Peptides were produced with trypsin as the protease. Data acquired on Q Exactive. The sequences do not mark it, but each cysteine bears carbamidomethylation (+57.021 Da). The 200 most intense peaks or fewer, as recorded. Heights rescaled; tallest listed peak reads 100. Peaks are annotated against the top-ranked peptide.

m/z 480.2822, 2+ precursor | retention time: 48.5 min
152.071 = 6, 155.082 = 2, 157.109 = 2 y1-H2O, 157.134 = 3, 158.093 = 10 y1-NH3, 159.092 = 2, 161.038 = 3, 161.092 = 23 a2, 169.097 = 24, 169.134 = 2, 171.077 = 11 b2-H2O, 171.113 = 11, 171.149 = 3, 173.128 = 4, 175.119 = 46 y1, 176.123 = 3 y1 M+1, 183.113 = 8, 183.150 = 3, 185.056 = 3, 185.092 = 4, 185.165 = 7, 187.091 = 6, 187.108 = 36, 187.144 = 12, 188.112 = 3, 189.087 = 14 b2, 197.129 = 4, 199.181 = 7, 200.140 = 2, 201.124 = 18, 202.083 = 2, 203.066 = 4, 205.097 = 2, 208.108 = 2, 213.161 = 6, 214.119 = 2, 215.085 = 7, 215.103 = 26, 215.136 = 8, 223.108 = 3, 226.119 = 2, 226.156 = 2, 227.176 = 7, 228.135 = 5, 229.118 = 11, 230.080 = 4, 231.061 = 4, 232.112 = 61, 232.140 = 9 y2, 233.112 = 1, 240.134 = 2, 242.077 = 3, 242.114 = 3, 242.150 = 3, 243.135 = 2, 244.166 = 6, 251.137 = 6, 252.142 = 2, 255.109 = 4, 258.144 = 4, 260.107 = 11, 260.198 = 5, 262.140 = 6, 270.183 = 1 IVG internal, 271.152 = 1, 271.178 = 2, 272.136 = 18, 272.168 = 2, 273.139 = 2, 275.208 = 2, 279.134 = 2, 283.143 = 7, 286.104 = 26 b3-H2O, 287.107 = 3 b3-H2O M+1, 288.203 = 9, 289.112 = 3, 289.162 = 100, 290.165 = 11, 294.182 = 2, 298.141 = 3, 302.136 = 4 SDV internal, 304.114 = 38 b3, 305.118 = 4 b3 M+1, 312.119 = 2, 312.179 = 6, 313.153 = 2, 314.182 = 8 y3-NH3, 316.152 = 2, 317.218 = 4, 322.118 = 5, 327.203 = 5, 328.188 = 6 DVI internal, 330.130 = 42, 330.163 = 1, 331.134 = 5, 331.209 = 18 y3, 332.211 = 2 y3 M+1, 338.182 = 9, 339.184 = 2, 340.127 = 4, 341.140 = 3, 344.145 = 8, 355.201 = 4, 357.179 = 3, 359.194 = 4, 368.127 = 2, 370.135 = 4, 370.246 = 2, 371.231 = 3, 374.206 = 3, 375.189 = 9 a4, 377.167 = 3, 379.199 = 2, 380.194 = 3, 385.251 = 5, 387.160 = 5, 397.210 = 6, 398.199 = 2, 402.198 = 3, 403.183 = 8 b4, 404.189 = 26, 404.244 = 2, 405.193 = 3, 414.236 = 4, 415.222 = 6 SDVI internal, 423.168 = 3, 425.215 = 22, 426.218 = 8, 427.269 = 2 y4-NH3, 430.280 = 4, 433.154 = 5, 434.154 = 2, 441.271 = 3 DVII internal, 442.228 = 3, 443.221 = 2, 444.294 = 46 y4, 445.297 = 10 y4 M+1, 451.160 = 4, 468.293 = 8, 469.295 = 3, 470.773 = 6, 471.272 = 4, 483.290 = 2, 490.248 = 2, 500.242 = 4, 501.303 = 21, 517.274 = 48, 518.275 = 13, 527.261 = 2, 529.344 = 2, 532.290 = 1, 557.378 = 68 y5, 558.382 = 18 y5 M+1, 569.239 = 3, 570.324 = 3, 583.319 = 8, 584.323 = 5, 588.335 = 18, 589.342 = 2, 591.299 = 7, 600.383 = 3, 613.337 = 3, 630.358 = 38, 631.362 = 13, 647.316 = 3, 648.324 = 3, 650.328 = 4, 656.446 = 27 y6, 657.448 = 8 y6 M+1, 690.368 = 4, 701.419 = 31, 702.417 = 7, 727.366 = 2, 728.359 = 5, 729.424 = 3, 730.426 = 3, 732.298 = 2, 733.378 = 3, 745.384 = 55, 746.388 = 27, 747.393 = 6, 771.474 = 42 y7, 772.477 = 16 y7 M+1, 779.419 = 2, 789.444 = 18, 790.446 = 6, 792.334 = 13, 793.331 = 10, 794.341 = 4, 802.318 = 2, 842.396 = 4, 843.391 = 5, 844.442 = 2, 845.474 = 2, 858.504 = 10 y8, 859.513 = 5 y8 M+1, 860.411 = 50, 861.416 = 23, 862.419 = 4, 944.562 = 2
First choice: TSDVIIVGR
P(correct): 0.99
Alternative assignments: -
Modifications: none
Molecular formula: C41H74N12O14
Matched intensity: 28%
Backbone bonds with an ion: 8 of 8
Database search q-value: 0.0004
Neutral mass: 958.550 Da